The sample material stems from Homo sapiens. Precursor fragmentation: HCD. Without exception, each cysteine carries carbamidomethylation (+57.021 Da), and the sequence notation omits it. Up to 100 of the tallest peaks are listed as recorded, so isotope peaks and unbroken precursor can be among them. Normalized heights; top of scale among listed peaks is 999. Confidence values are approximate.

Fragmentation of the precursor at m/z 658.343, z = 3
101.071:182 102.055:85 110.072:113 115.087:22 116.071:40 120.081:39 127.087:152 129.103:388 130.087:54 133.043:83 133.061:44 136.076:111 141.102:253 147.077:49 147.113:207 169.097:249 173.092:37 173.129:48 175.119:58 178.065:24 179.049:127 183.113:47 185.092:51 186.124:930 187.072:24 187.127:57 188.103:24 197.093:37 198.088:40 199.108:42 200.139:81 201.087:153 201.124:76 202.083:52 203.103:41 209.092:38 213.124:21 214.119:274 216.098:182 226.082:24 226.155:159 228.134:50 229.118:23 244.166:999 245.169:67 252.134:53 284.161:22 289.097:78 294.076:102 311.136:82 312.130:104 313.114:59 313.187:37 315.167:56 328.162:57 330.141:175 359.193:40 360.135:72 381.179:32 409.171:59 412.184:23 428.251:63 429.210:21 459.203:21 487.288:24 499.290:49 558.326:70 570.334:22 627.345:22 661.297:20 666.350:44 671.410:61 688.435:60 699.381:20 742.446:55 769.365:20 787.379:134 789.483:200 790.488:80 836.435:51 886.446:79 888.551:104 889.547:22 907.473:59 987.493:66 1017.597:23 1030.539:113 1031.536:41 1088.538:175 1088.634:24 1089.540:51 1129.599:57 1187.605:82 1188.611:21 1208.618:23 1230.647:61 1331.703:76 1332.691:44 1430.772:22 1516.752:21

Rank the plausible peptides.
NVNSQVTTVCQALAKDPK (confidence 0.99)

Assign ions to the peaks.
101.071 [Q immonium], 129.103 [y(1)-H2O], 130.087 [y(1)-NH3], 133.043 [C(cam) immonium], 147.113 [y(1)], 186.124 [a(2)], 187.127 [a(2) M+1], 197.093 [b(2)-NH3], 214.119 [b(2)], 226.155 [y(2)-H2O], 244.166 [y(2)], 245.169 [y(2) M+1], 311.136 [b(3)-NH3], 312.130 [NSQ-H2O internal], 313.187 [QAL internal], 315.167 [SQV internal], 328.162 [b(3)], 330.141 [NSQ internal], 359.193 [y(3)], 360.135 [CQA internal], 428.251 [LAKD internal], 429.210 [VNSQ internal], 459.203 [VCQA internal], 487.288 [y(4)], 558.326 [y(5)], 666.350 [y(12)^2+], 671.410 [y(6)], 742.446 [y(7)], 1030.539 [y(9)], 1031.536 [y(9) M+1], 1129.599 [y(10)], 1230.647 [y(11)], 1331.703 [y(12)], 1430.772 [y(13)]

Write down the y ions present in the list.
y1, y2, y3, y4, y5, y6, y7, y9, y10, y11, y12 and y13.

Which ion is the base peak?
Ion y(2) is the peak at m/z 244.166: the last 2 residues (PK), charge 1+.